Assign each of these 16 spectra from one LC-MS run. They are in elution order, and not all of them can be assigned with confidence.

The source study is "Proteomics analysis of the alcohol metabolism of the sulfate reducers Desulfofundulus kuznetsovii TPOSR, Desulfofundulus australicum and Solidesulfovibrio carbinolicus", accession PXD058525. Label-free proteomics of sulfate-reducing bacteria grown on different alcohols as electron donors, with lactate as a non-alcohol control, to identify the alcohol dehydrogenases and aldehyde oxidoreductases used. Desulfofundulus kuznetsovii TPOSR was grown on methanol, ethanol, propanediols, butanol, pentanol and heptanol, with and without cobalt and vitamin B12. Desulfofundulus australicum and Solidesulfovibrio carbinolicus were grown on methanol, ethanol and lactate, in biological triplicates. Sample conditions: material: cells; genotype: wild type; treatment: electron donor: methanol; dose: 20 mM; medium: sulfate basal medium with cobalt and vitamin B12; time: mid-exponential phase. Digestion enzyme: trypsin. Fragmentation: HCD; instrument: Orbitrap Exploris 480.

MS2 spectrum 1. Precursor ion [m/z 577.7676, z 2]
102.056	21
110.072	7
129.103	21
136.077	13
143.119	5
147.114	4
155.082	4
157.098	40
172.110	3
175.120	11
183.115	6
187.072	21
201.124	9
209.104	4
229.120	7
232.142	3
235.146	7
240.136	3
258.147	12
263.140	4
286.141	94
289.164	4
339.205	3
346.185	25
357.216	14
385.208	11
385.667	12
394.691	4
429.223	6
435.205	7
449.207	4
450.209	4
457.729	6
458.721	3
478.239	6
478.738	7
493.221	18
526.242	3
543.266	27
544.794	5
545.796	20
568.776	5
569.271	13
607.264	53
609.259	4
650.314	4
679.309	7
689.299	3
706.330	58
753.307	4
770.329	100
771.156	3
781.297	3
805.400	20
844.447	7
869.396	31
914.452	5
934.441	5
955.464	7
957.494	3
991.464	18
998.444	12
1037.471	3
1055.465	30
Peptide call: VGEVYNM[Oxidation]GGGR, 99%
Chemical formula: C47H75N15O17S; Precursor mass error: +1.8 ppm; Explained intensity: 82%; Cleavages seen: 10 of 10
Peak labels: [(102.06, "immonium E"), (129.10, "a2"), (136.08, "immonium Y"), (157.10, "b2"), (175.12, "y1"), (187.07, "GE internal"), (201.12, "EV-CO internal"), (229.12, "EV internal"), (232.14, "y2"), (235.15, "VY-CO internal"), (258.15, "a3"), (263.14, "VY internal"), (286.14, "b3"), (289.16, "y3"), (346.19, "y4"), (357.22, "a4"), (385.21, "b4"), (385.67, "y7^2+"), (429.22, "y5-CH4SO"), (435.21, "y8^2+"), (449.21, "GEVY internal"), (493.22, "y5"), (543.27, "y6-CH4SO"), (607.26, "y6"), (706.33, "y7-CH4SO"), (753.31, "y7-NH3"), (770.33, "y7"), (805.40, "y8-CH4SO"), (869.40, "y8"), (934.44, "y9-CH4SO"), (991.46, "y10-CH4SO"), (998.44, "y9"), (1055.47, "y10")]

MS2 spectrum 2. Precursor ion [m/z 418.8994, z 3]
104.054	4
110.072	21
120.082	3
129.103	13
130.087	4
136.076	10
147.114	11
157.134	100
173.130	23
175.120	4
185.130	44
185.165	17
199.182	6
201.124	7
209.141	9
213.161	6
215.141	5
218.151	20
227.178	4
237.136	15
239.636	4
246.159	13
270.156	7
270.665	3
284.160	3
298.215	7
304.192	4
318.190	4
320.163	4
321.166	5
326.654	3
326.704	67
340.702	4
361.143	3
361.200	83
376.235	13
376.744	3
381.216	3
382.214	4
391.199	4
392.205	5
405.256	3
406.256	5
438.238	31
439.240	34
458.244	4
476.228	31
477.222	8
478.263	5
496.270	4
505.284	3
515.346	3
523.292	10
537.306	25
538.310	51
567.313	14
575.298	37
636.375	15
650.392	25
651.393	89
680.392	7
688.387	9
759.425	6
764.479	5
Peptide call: HVKMAIVDWR, 99%
Chemical formula: C57H91N17O13S; Precursor mass error: +4.8 ppm; Explained intensity: 29%; Cleavages seen: 7 of 9
Peak labels: [(104.05, "immonium M"), (110.07, "immonium H"), (175.12, "y1"), (209.14, "a2"), (237.14, "b2"), (239.64, "b4-H2O^2+"), (284.16, "b5^2+"), (340.70, "b6^2+"), (361.20, "y2"), (439.24, "b8-NH3^2+"), (476.23, "y3"), (478.26, "b4-H2O"), (496.27, "b4"), (567.31, "b5"), (575.30, "y4"), (680.39, "b6"), (688.39, "y5"), (759.43, "y6")]
Likely also present: ALLVGYAK, 2+, precursor 417.76. Ions: y1 147.11, b2 185.13, y2 218.15, b3 298.22, y3 381.22, y4 438.24, y5 537.31, y6 650.39

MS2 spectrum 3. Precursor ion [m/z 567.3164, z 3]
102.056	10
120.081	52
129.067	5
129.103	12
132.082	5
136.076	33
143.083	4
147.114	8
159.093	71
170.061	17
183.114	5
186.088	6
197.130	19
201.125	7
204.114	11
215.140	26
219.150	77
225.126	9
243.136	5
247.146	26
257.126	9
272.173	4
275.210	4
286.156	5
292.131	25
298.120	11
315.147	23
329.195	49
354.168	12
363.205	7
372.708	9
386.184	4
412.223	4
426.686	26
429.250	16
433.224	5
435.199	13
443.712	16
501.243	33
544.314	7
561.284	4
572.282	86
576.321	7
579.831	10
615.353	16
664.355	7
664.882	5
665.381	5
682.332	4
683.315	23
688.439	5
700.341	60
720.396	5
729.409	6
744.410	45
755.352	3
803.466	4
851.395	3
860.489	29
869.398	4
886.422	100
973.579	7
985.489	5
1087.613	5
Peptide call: EIEVAANLGDATQLKK, 99%
Chemical formula: C73H126N20O26; Precursor mass error: +7.1 ppm; Explained intensity: 17%; Cleavages seen: 11 of 15
Peak labels: [(102.06, "a1"), (129.10, "y1-H2O"), (147.11, "y1"), (215.14, "a2"), (225.13, "b2-H2O"), (243.14, "b2"), (275.21, "y2"), (354.17, "b3-H2O"), (544.31, "y10^2+"), (579.83, "y11^2+"), (615.35, "y12^2+"), (664.88, "y13^2+"), (665.38, "y13^2+ iso1"), (688.44, "y6"), (720.40, "y14-H2O^2+"), (729.41, "y14^2+"), (803.47, "y7"), (860.49, "y8"), (973.58, "y9"), (1087.61, "y10")]
Likely also present: FVWQAGDGPR, 2+, precursor 566.78. Ions: b2 247.15, y2 272.17, y3 329.20, b3 433.22, y5 501.24, b4 561.28, y6 572.28, y7 700.34, y8 886.42, y9 985.49

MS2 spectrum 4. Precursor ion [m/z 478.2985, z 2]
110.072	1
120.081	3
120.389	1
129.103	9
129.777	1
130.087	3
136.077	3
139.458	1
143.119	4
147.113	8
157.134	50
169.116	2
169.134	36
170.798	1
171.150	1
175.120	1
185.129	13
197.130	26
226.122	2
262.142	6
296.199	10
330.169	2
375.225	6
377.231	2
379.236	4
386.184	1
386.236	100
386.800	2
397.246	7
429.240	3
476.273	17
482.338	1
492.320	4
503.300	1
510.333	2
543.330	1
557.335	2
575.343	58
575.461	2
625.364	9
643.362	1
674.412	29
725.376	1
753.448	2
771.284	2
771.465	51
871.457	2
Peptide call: AIPVVTLDK, 99%
Chemical formula: C44H78N10O13; Precursor mass error: +7.8 ppm; Explained intensity: 89%; Cleavages seen: 7 of 8
Peak labels: [(129.10, "y1-H2O"), (130.09, "y1-NH3"), (147.11, "y1"), (157.13, "a2"), (169.13, "PV-CO internal"), (185.13, "b2"), (197.13, "PV internal"), (262.14, "y2"), (296.20, "PVV internal"), (330.17, "TLD internal"), (375.23, "y3"), (377.23, "y7-H2O^2+"), (386.24, "y7^2+"), (397.25, "PVVT internal"), (429.24, "VTLD internal"), (476.27, "y4"), (510.33, "PVVTL internal"), (557.34, "y5-H2O"), (575.34, "y5"), (674.41, "y6"), (753.45, "y7-H2O"), (771.47, "y7")]

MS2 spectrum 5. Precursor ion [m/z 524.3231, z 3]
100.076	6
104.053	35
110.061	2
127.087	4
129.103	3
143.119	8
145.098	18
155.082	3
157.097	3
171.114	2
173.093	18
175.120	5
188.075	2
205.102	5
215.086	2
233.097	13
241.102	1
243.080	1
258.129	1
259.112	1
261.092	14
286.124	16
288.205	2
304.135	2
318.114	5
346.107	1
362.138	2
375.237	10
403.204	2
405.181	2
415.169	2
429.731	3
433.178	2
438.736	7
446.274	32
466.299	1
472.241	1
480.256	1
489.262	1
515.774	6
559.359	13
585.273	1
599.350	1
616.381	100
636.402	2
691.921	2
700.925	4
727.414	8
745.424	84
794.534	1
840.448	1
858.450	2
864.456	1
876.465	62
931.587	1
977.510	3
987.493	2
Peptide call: GIENLIHHIGIVKK, 90%
Chemical formula: C72H123N21O18; Precursor mass error: +7.6 ppm; Explained intensity: 5%; Cleavages seen: 5 of 13
Peak labels: [(129.10, "y1-H2O"), (143.12, "a2"), (171.11, "b2"), (466.30, "y8^2+"), (599.35, "b11^2+"), (636.40, "y11^2+"), (691.92, "y12-H2O^2+"), (700.93, "y12^2+"), (794.53, "y7"), (931.59, "y8")]
Likely also present: ATMEGLASLR, 2+, precursor 524.78. Ions: b2 173.09, y1 175.12, y2 288.21, b3 304.14, y3 375.24, b4 433.18, y4 446.27, y5 559.36, y6 616.38, y7 745.42, y8 876.47, y9 977.51

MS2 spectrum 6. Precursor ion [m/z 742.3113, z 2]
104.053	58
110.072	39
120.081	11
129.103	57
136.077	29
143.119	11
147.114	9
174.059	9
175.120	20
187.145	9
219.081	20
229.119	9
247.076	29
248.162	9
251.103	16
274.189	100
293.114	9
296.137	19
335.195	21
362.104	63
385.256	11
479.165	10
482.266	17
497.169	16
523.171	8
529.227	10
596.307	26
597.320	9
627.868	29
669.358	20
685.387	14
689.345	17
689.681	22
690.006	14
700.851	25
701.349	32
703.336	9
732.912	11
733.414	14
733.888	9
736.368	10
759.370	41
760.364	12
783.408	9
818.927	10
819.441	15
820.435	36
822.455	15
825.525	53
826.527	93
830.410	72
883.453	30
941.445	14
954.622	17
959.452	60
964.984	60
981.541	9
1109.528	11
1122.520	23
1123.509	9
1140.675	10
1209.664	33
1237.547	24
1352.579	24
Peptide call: MDDYEAYNFSTK, 99%
Chemical formula: C65H90N14O24S; Precursor mass error: +7.2 ppm; Explained intensity: 39%; Cleavages seen: 11 of 11
Peak labels: [(104.05, "immonium M"), (120.08, "immonium F"), (129.10, "y1-H2O"), (136.08, "immonium Y"), (147.11, "y1"), (219.08, "a2"), (247.08, "b2"), (248.16, "y2"), (335.20, "y3"), (362.10, "b3"), (482.27, "y4"), (523.17, "DDYE internal"), (596.31, "y5"), (759.37, "y6"), (830.41, "y7"), (941.45, "y8-H2O"), (959.45, "y8"), (1122.52, "y9"), (1237.55, "y10"), (1352.58, "y11")]

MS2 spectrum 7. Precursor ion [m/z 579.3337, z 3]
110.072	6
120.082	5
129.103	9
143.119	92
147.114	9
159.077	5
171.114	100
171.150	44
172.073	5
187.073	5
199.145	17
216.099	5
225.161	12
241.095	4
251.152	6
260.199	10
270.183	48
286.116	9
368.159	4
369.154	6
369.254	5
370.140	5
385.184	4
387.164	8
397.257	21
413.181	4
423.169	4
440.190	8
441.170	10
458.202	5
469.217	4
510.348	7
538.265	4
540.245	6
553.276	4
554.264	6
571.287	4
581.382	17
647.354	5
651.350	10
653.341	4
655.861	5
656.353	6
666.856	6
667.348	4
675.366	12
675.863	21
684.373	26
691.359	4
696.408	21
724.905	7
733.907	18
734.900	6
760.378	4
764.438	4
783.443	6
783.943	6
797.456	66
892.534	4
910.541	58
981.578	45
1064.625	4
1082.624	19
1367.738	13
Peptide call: AVVVGGGNTALTDALHLK, 99%
Chemical formula: C76H130N22O24; Precursor mass error: +9.5 ppm; Explained intensity: 83%; Cleavages seen: 14 of 17
Peak labels: [(110.07, "immonium H"), (129.10, "y1-H2O"), (143.12, "a2"), (147.11, "y1"), (159.08, "DA-CO internal"), (171.11, "b2"), (171.15, "VV-CO internal"), (172.07, "GN internal"), (187.07, "DA internal"), (199.15, "VV internal"), (216.10, "NT internal"), (251.15, "LH internal"), (260.20, "y2"), (270.18, "b3"), (286.12, "GGGN internal"), (369.25, "b4"), (397.26, "y3"), (510.35, "y4"), (581.38, "y5"), (647.35, "y13-NH3^2+"), (655.86, "y13^2+"), (675.37, "y14-H2O^2+"), (675.86, "y14-NH3^2+"), (684.37, "y14^2+"), (696.41, "y6"), (724.91, "y15-H2O^2+"), (733.91, "y15^2+"), (783.44, "y16^2+"), (783.94, "y16^2+ iso1"), (797.46, "y7"), (892.53, "y8-H2O"), (910.54, "y8"), (981.58, "y9"), (1064.63, "y10-H2O"), (1082.62, "y10"), (1367.74, "y14")]

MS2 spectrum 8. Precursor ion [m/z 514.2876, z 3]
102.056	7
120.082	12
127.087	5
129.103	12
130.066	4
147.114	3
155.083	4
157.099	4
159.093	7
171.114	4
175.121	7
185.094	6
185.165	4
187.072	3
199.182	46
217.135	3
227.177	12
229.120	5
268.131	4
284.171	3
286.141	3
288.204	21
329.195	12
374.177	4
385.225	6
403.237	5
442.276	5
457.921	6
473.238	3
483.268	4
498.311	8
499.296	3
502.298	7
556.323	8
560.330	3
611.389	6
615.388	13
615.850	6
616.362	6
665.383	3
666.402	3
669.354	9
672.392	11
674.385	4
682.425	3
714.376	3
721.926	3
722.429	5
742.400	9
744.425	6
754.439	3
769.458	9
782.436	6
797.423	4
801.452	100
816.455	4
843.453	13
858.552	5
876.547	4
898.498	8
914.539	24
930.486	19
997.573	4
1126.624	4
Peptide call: IGPFEVESALITHK, 90%
Chemical formula: C71H113N17O21; Precursor mass error: +7.3 ppm; Explained intensity: 17%; Cleavages seen: 12 of 13
Peak labels: [(102.06, "immonium E"), (120.08, "immonium F"), (129.10, "y1-H2O"), (147.11, "y1"), (171.11, "b2"), (284.17, "y2"), (385.23, "y3"), (498.31, "y4"), (499.30, "y9^2+"), (611.39, "y5"), (682.43, "y6"), (714.38, "y13^2+"), (769.46, "y7"), (898.50, "y8"), (997.57, "y9"), (1126.62, "y10")]
Likely also present: ILGELVDLR, 2+, precursor 514.31. Ions: y1 175.12, b2 227.18, y2 288.20, y4 502.30, y5 615.39, y6 744.43, y7 801.45, y8 914.54

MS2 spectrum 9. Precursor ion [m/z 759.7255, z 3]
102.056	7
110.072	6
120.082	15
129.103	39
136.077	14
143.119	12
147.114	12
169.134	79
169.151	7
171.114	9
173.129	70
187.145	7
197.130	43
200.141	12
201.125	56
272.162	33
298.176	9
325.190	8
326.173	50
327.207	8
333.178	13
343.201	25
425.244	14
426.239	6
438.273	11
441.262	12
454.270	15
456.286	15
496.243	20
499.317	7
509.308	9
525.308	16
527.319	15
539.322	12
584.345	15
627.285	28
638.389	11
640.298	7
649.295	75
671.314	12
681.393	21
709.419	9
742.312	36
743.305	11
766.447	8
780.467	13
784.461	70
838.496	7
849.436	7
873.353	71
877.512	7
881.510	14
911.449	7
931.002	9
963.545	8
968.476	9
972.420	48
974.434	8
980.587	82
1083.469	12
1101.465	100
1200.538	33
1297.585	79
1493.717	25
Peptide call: SLAALAKEPVPVEVMDMYGEK, 99%
Chemical formula: C101H165N23O32S2; Precursor mass error: +5.0 ppm; Explained intensity: 87%; Cleavages seen: 17 of 20
Peak labels: [(102.06, "immonium E"), (129.10, "y1-H2O"), (136.08, "immonium Y"), (147.11, "y1"), (169.13, "PV-CO internal"), (173.13, "a2"), (197.13, "PV internal"), (200.14, "AK internal"), (201.13, "b2"), (272.16, "b3"), (325.19, "b4-H2O"), (326.17, "EPV internal"), (327.21, "AALA internal"), (333.18, "y3"), (343.20, "b4"), (425.24, "VPVE internal"), (426.24, "AKEP internal"), (438.27, "b5-H2O"), (441.26, "b9^2+"), (454.27, "KEPV internal"), (456.29, "b5"), (496.24, "y4"), (509.31, "b6-H2O"), (527.32, "b6"), (539.32, "b11^2+"), (627.29, "y5"), (638.39, "b7-NH3"), (640.30, "y11-H2O^2+"), (649.30, "y11^2+"), (671.31, "PVEVMD internal"), (742.31, "y6"), (766.45, "b8-H2O"), (784.46, "b8"), (873.35, "y7"), (881.51, "b9"), (911.45, "y16^2+"), (963.55, "b10-NH3"), (972.42, "y8"), (980.59, "b10"), (1083.47, "y9-H2O"), (1101.47, "y9"), (1200.54, "y10"), (1297.59, "y11"), (1493.72, "y13")]

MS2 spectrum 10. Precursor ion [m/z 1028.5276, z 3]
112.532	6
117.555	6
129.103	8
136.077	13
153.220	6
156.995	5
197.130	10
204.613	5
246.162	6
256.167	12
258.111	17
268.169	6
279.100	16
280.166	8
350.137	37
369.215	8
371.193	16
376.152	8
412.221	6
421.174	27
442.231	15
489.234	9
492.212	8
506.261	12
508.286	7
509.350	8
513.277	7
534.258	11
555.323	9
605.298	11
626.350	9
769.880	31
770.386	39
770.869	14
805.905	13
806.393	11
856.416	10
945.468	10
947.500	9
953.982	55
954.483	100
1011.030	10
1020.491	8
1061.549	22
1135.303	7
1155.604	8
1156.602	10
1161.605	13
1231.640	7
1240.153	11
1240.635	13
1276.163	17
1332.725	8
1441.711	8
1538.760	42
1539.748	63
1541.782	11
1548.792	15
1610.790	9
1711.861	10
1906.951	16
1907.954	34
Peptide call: YDAALAGTSLTLPVTAPGNDHAYYLYVAR, 90%
Chemical formula: C141H211N35O43; Precursor mass error: +6.8 ppm; Explained intensity: 59%; Cleavages seen: 12 of 28
Peak labels: [(136.08, "immonium Y"), (246.16, "y2"), (256.17, "AAL internal"), (258.11, "DAA internal"), (279.10, "b2"), (350.14, "b3"), (369.22, "PVTA internal"), (371.19, "DAAL internal"), (421.17, "b4"), (506.26, "a5"), (508.29, "y4"), (534.26, "b5"), (605.30, "b6"), (769.88, "y13^2+"), (770.39, "y13^2+ iso1"), (945.47, "b10-H2O"), (947.50, "y7"), (953.98, "y17^2+"), (954.48, "y17^2+ iso1"), (1155.60, "y9"), (1156.60, "y9 iso1"), (1231.64, "y23-NH3^2+"), (1240.15, "y23^2+"), (1441.71, "y12"), (1538.76, "y13"), (1906.95, "y17"), (1907.95, "y17 iso1")]

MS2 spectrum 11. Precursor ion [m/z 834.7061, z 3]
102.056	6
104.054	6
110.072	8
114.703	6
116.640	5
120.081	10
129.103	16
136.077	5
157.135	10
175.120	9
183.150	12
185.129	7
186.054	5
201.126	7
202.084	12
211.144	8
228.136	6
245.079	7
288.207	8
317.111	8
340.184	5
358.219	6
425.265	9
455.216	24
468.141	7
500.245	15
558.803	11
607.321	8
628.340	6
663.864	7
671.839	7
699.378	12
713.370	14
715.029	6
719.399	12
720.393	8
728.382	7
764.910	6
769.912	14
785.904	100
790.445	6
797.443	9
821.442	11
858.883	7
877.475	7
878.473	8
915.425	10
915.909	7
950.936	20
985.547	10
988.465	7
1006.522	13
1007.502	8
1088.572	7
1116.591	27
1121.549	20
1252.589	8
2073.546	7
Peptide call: SNDEGVAIDFDSMDESAFFHLR, 99%
Chemical formula: C108H156N28O39S; Precursor mass error: +6.4 ppm; Explained intensity: 30%; Cleavages seen: 14 of 21
Peak labels: [(102.06, "immonium E"), (104.05, "immonium M"), (110.07, "immonium H"), (120.08, "immonium F"), (175.12, "y1"), (202.08, "b2"), (228.14, "GVA internal"), (288.21, "y2"), (317.11, "b3"), (425.27, "y3"), (719.40, "y5"), (790.45, "y6"), (858.88, "y14^2+"), (877.48, "y7"), (878.47, "y7 iso1"), (915.43, "y15^2+"), (950.94, "y16^2+"), (1006.52, "y8"), (1121.55, "y9"), (1252.59, "y10")]

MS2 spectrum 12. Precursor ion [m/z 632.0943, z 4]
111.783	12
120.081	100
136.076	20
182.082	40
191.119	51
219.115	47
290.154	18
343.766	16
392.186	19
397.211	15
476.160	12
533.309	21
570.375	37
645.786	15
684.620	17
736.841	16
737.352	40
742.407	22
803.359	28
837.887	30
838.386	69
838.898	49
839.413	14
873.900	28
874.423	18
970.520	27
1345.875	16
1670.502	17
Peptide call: LYDMPALDPDEVLEQILPVAKR, 60%
Peak labels: [(136.08, "immonium Y"), (392.19, "b3"), (570.38, "y5")]

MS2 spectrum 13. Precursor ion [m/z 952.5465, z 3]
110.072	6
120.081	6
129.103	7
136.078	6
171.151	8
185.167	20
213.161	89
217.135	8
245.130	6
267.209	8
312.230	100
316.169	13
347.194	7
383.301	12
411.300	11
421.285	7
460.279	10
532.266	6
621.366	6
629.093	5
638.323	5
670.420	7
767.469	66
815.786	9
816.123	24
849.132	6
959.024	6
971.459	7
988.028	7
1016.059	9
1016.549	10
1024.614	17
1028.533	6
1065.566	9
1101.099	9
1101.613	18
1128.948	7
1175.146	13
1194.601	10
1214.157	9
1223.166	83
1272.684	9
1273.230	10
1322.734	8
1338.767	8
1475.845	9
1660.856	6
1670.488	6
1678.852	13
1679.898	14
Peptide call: VLVVPFAVNAADALHSVQGSLPPILAEK, 99%
Chemical formula: C132H215N33O37; Precursor mass error: +7.7 ppm; Explained intensity: 72%; Cleavages seen: 14 of 27
Peak labels: [(110.07, "immonium H"), (120.08, "immonium F"), (129.10, "y1-H2O"), (185.17, "a2"), (213.16, "b2"), (217.14, "PF-CO internal"), (245.13, "PF internal"), (312.23, "b3"), (316.17, "PFA internal"), (347.19, "y3"), (383.30, "a4"), (411.30, "b4"), (421.29, "LPPI internal"), (460.28, "y4"), (621.37, "PPILAE internal"), (670.42, "y6"), (767.47, "y7"), (959.02, "y19^2+"), (1016.06, "y20^2+"), (1024.61, "y10"), (1065.57, "y21^2+"), (1101.10, "y22^2+"), (1214.16, "y24-H2O^2+"), (1223.17, "y24^2+"), (1272.68, "y25^2+"), (1338.77, "y13"), (1475.85, "y14")]

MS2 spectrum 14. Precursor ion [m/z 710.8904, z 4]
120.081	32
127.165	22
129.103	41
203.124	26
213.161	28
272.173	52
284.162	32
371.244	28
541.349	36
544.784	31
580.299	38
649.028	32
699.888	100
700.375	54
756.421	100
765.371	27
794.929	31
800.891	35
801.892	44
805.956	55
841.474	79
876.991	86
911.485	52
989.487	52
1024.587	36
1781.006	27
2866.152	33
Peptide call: KATAGAGMVSDVAAVIGNVNQLAEELRR, 60%
Peak labels: [(213.16, "VI internal"), (284.16, "b3-NH3"), (544.78, "b12^2+"), (580.30, "b13^2+"), (699.89, "y12^2+"), (756.42, "y13^2+"), (805.96, "y14^2+"), (841.47, "y15^2+"), (876.99, "y16^2+"), (989.49, "b11")]

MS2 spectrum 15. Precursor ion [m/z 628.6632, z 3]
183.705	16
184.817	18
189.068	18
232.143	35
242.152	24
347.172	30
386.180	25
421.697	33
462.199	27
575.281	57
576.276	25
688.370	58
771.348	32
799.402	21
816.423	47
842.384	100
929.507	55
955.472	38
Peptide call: AHSDVFNALLQILDDGR, 99%
Chemical formula: C82H130N24O27; Precursor mass error: +7.4 ppm; Explained intensity: 88%; Cleavages seen: 9 of 16
Peak labels: [(232.14, "y2"), (242.15, "LQ internal"), (347.17, "y3"), (386.18, "b7^2+"), (421.70, "b8^2+"), (462.20, "y4"), (575.28, "y5"), (688.37, "y6"), (771.35, "b7"), (799.40, "y7-NH3"), (816.42, "y7"), (842.38, "b8"), (929.51, "y8"), (955.47, "b9")]

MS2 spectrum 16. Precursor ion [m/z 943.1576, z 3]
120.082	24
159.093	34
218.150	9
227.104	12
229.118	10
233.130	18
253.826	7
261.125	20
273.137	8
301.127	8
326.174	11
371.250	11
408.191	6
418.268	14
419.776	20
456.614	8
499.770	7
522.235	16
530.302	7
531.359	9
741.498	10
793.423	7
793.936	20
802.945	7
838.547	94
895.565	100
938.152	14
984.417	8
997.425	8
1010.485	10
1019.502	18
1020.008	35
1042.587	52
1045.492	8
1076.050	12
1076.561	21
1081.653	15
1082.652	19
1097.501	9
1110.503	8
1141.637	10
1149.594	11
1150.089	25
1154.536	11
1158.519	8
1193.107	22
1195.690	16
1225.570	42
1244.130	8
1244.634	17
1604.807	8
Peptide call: IDLTSFLGGGFYDHYVPAASDLLLSR, 90%
Chemical formula: C131H195N31O39; Precursor mass error: +9.9 ppm; Explained intensity: 27%; Cleavages seen: 7 of 25
Peak labels: [(120.08, "immonium F"), (229.12, "b2"), (1010.49, "y19-H2O^2+"), (1019.50, "y19^2+"), (1020.01, "y19^2+ iso1"), (1042.59, "y10"), (1076.05, "y20^2+"), (1076.56, "y20^2+ iso1"), (1141.64, "y11"), (1149.59, "y21^2+"), (1150.09, "y21^2+ iso1"), (1193.11, "y22^2+")]